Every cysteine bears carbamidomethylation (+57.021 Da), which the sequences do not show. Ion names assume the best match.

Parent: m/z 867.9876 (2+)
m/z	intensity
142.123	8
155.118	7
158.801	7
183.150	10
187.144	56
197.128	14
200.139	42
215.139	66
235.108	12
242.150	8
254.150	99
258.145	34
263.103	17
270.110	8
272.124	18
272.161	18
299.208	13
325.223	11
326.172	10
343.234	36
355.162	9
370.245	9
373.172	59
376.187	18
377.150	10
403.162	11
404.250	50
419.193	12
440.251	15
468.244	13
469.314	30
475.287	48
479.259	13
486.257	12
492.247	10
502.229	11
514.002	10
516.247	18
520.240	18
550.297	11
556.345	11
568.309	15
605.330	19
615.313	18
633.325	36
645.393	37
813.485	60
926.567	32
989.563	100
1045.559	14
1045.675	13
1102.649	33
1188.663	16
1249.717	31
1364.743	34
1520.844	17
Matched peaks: 989.563 -> y11; 254.150 -> b3-H2O; 215.139 -> b2; 373.172 -> int TGVD; 187.144 -> a2; 404.250 -> y4; 475.287 -> y5; 200.139 -> int AK; 645.393 -> y7; 633.325 -> b6; 1364.743 -> y14; 258.145 -> y3-H2O; 1102.649 -> y12; 1249.717 -> y13; 605.330 -> a6; 376.187 -> int DFI; 272.124 -> int GVD; 272.161 -> b3; 615.313 -> b6-H2O; 263.103 -> int DF; 1520.844 -> y16; 197.128 -> b2-H2O; 468.244 -> b5-H2O; 299.208 -> int AKV; 419.193 -> int GVDF; 486.257 -> b5; 235.108 -> int DF-CO; 370.245 -> int GLAK; 242.150 -> int GLA
Peptide candidates:
  ITGVDFIGSTVGLAKVSA - 99%
Calculated mass: 1733.9564 Da
Precursor mass error: +2.5 ppm
Matched intensity: 69%
Source protein: Disintegrin and metalloproteinase domain-containing protein 8 (Adam8, Q05910)
Residues: 286-303
Residues the ladder does not order: I1-T2, G8-V11, G12-L13, K15-A18

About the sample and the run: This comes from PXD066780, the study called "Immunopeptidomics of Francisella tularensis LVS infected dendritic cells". Enzyme: none (no digestion step). The mass spectrometer was Q Exactive.